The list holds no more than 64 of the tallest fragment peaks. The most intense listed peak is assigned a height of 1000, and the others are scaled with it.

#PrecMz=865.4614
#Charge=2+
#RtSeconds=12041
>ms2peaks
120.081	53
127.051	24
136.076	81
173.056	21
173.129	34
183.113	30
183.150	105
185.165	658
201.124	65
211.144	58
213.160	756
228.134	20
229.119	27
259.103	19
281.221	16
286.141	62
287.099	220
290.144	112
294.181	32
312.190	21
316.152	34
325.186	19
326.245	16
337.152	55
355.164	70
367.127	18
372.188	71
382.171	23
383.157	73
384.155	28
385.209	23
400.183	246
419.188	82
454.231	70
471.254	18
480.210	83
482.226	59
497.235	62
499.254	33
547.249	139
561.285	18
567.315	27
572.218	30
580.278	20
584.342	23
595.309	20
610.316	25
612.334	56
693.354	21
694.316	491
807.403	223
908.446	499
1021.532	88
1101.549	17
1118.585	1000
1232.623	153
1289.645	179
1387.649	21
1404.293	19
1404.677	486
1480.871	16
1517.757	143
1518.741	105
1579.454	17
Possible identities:
#1 LVIN(+0.98)GNPITIFQERD 99%
Mods: deamidation on N4 | Chemical formula: C77H124N20O25 | Theoretical neutral mass: 1728.9046 Da | Precursor error: +2.1 ppm | Source protein: Glyceraldehyde-3-phosphate dehydrogenase (GAPDH, P04406) | Protein positions: 67-81 | Organism: Homo sapiens | Precursor neutral mass: 1728.908 Da | Order taken from the database: L1-V2, R14-D15
Peaks accounted for: {"y(9)": 1118.585, "b(2)": 213.160, "a(2)": 185.165, "y(7)": 908.446, "y(5)": 694.316, "y(12)": 1404.677, "int. IN(+0.98)GN": 400.183, "y(6)": 807.403, "int. N(+0.98)GN": 287.099, "y(11)": 1289.645, "y(10)": 1232.623, "y(13)": 1517.757, "y(4)": 547.249, "y(2)": 290.144, "int. PI-CO": 183.150, "y(8)": 1021.532, "y(3)": 419.188, "int. IN(+0.98)-CO": 201.124, "int. IN(+0.98)G": 286.141, "int. PI": 211.144, "b(6)": 612.334, "Imm-F": 120.081, "int. PIT-H2O": 294.181, "int. IN(+0.98)": 229.119, "int. VIN(+0.98)G": 385.209, "a(6)": 584.342, "int. N(+0.98)G": 173.056, "int. PIT": 312.190, "y(12)-NH3": 1387.649, "b(6)-NH3": 595.309, "int. NPI": 325.186, "y(9)-NH3": 1101.549, "b(3)": 326.245}

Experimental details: Derived from Homo sapiens. Sample details: material: cell line; strain: COV318. The method of fragmentation was HCD.